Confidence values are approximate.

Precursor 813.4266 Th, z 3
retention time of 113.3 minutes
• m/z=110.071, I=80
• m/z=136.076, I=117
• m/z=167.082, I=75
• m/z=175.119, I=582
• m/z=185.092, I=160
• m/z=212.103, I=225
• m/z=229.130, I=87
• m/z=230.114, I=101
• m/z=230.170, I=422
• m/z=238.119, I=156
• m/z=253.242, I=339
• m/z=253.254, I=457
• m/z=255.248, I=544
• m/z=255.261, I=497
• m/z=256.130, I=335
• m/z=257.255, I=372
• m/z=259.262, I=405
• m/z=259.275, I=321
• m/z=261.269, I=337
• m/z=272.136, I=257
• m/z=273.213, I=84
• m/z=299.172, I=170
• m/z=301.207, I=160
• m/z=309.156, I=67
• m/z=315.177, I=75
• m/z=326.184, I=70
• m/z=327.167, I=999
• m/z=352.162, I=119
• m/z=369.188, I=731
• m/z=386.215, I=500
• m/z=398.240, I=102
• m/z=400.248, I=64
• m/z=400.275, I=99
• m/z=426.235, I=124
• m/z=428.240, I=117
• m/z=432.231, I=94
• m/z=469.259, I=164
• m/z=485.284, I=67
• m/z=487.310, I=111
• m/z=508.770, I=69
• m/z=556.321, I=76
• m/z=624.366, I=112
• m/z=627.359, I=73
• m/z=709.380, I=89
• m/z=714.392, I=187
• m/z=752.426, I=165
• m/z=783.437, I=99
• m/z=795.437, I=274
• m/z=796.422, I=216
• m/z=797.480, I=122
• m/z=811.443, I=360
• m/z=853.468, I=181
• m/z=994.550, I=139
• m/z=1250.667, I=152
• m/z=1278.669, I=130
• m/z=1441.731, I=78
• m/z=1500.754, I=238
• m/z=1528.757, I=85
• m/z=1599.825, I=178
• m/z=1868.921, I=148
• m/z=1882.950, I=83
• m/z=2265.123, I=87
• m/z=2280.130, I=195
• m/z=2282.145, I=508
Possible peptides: {"[TMT6plex]-AVSHQLEYVYSVPSAAVPNR + a sodium ion in place of a proton (+21.982 Da) (site open)": "high, 90%"}
Protein: Uncharacterized protein (MGAL_10B060635, A0A8B6GB76) | Position in protein: 138-157 | Observed mass: 2437.258 Da
Peaks accounted for: 327.167: int PSAA, 369.188: y3-NH3, 175.119: y1, 386.215: y3, 230.170: whole tag, 811.443: y8, 256.130: int PSA, 272.136: y2-NH3, 212.103: int SAA-H2O, 714.392: y7, 752.426: b5, 301.207: b1, 238.119: int PSA-H2O, 1250.667: a9, 1278.669: b9, 426.235: int PSAAV, 136.076: immonium Y, 624.366: b4, 487.310: b3, 230.114: int SAA, 400.275: b2, 1528.757: b11, 273.213: a1, 1882.950: b15, 110.071: immonium H, 1441.731: b10, 556.321: y5, 627.359: y6, 508.770: b7²⁺, 485.284: y4

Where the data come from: The sample comes from Mytilus galloprovincialis. Sample conditions: material: oocytes; multiplexed conditions: seawater control, DMSO 1.5 M, ethylene glycol 1.5 M, each cryoprotectant with flash freezing or monitored slow freezing; fraction: 5. Digestion: trypsin. The instrument was LTQ Orbitrap Elite.